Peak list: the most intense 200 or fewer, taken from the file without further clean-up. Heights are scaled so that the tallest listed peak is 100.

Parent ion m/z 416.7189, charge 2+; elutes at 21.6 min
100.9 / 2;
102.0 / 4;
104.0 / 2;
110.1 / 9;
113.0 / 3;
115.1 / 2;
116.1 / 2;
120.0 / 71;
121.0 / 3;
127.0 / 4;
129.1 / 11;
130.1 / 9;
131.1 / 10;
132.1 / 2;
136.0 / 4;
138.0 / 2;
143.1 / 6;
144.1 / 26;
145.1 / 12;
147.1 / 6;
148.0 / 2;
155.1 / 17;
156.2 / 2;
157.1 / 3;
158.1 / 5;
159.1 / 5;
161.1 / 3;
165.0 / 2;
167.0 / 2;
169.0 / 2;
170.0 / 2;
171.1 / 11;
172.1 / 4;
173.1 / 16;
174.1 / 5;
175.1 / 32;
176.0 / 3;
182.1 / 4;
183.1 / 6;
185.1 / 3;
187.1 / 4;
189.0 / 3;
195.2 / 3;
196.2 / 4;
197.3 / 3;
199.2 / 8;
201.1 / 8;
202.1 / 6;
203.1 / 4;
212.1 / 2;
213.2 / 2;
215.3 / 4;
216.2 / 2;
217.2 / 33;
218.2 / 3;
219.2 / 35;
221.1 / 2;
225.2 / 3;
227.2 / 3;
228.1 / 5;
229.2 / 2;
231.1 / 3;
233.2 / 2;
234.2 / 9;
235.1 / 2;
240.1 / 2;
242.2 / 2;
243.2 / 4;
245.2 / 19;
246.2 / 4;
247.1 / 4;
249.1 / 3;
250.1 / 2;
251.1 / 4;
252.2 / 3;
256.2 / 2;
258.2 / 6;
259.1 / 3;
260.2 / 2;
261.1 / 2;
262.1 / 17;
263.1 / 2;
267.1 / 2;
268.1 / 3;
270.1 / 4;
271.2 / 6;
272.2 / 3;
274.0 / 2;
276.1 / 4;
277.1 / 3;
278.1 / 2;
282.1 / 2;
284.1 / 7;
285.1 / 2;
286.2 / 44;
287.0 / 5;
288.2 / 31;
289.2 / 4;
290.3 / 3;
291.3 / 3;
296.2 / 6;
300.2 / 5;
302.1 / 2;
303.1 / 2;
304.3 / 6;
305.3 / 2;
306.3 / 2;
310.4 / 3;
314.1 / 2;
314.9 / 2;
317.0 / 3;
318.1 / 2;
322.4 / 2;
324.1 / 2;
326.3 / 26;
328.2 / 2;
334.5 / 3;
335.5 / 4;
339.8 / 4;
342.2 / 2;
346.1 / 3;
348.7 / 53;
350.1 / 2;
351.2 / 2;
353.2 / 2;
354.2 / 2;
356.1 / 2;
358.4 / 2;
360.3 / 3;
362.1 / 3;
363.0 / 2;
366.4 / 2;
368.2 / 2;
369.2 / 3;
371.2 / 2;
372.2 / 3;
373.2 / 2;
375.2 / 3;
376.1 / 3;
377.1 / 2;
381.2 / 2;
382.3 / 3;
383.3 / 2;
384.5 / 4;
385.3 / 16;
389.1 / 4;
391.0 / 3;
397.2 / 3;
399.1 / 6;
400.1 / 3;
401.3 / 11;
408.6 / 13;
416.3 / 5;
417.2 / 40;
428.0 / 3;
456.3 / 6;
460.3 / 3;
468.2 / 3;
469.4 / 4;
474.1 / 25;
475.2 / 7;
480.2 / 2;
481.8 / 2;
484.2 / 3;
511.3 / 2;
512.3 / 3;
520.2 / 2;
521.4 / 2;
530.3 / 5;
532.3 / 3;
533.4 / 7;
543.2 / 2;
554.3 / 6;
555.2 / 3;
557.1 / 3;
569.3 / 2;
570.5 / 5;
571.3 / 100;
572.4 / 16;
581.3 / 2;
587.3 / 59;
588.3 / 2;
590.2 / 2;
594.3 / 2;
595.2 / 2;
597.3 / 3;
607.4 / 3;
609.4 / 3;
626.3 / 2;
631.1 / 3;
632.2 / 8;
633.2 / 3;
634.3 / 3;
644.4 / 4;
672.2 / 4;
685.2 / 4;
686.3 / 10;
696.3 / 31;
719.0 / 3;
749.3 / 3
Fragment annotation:
y1 +R: 175.1
y2 +S: 262.1
b2 +TP: 199.2
b4 +WV: 484.2
b5 +S: 571.3
y2-NH3: 245.2
a2: 171.1
imm(W): 159.1
b5 iso1: 572.4
First choice: TPWVSSR
Confidence: 75%
Precursor neutral mass: 831.423 Da

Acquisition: Species in the dataset: Homo sapiens and Human coronavirus OC43. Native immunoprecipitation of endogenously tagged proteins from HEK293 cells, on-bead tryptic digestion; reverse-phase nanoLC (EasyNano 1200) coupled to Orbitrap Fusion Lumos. Sample conditions: strain: HEK293; material: cells. Peptides were generated by digestion with trypsin. The peptide ions were fragmented by HCD; the mass spectrometer was Orbitrap Fusion Lumos. Fragment masses are of low resolution, good to about 0.5 m/z.